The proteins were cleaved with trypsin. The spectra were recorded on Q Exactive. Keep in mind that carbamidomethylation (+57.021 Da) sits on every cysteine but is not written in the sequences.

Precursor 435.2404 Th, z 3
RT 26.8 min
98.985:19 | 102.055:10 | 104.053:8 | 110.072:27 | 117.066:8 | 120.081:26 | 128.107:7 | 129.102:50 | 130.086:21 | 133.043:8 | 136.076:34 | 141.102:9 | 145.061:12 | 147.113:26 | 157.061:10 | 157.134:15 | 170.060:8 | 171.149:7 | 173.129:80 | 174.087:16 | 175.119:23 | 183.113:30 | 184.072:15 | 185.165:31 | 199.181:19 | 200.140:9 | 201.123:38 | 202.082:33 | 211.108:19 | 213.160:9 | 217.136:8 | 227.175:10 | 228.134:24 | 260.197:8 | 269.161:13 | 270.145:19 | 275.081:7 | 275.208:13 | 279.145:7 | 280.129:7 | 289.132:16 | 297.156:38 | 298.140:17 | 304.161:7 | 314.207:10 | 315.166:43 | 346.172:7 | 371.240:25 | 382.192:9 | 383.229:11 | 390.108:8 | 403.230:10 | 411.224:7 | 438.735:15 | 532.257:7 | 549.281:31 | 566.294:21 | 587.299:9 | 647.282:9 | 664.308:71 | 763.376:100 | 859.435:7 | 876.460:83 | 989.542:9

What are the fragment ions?
147.113 y1; 275.208 y2; 549.281 y4; 664.308 y5; 763.376 y6; 382.192 y6^2+; 876.460 y7; 438.735 y7^2+; 989.542 y8; 228.134 b2; 315.166 b3; 129.102 y1-H2O; 130.086 y1-NH3; 532.257 y4-NH3; 647.282 y5-NH3; 859.435 y7-NH3; 587.299 y10-NH3^2+; 211.108 b2-NH3; 297.156 b3-H2O; 298.140 b3-NH3; 411.224 b4-NH3; 200.140 a2; 173.129 SI-CO internal; 174.087 NS-CO internal; 183.113 SI-H2O internal; 184.072 NS-H2O internal; 185.165 IV-CO internal; 199.181 II-CO internal; 201.123 SI internal; 202.082 NS internal; 213.160 IV internal; 227.175 II internal; 275.081 NC internal; 289.132 CK internal; 314.207 SII internal; 390.108 DNC internal; 133.043 C(cam) immonium

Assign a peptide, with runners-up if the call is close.
  INSIIVDNCKK | very strong

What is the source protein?
C-CAP/cofactor C-like domain-containing protein (cap1, A0A8C4HAL0), residues 366 to 376.

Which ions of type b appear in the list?
b2 and b3.

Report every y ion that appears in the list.
y1, y2, y4, y5, y6, y7 and y8.